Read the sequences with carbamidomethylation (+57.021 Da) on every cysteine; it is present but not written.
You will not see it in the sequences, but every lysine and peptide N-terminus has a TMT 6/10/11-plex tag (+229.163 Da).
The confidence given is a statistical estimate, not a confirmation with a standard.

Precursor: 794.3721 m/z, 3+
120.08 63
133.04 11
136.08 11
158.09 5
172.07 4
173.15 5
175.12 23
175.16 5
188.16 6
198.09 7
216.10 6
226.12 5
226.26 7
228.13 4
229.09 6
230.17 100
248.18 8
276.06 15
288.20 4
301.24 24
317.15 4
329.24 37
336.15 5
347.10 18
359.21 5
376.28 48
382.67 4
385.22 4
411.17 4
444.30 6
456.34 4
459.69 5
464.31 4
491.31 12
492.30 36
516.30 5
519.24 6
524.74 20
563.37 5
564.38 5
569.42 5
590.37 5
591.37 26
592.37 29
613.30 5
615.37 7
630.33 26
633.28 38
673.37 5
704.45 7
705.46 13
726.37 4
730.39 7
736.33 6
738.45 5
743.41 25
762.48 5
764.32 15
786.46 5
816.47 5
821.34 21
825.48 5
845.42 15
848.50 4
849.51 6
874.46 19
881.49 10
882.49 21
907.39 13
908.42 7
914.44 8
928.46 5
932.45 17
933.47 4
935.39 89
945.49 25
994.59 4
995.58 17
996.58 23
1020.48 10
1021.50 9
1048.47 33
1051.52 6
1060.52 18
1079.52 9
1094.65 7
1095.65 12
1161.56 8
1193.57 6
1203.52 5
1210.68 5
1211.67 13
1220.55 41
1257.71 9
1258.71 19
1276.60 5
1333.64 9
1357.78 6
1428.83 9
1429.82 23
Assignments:
| m/z | ion |
|---|---|
| 133.04 | imm C(cam) |
| 158.09 | y1-NH3 |
| 175.12 | y1 |
| 230.17 | cleaved tag |
| 288.20 | y2 |
| 347.10 | internal CDA |
| 359.21 | b1 |
| 385.22 | y3-NH3 |
| 519.24 | b2 |
| 613.30 | y5-NH3 |
| 630.33 | y5 |
| 633.28 | b3 |
| 736.33 | a4 |
| 743.41 | y6 |
| 764.32 | b4 |
| 821.34 | b5 |
| 874.46 | y7 |
| 907.39 | a6 |
| 928.46 | y8-NH3 |
| 935.39 | b6 |
| 945.49 | y8 |
| 1020.48 | a7 |
| 1048.47 | b7 |
| 1060.52 | y9 |
| 1161.56 | b8 |
| 1203.52 | y10-NH3 |
| 1220.55 | y10 |
| 1333.64 | y11 |
Suggested sequence: ECNMGNLICDAMINNNLR
Confidence: secure
Formula: C92[13C]4H162N29[15N]O32S4
Calculated monoisotopic mass: 2380.0959 Da
Precursor mass error: -0.6 ppm
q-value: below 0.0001
Protein's organism: Homo sapiens
Precursor neutral mass: 2380.094 Da
Order not shown by the fragments: none

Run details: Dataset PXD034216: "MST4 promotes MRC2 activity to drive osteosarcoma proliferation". The sample was prepared from Homo sapiens. Experimental condition: strain: SaOS-2; material: osteosarcoma cells; tmt mix: MST4 overexpression and empty vector control, three replicates each. The protease here was trypsin. Recorded with HCD fragmentation (instrument: Orbitrap Fusion).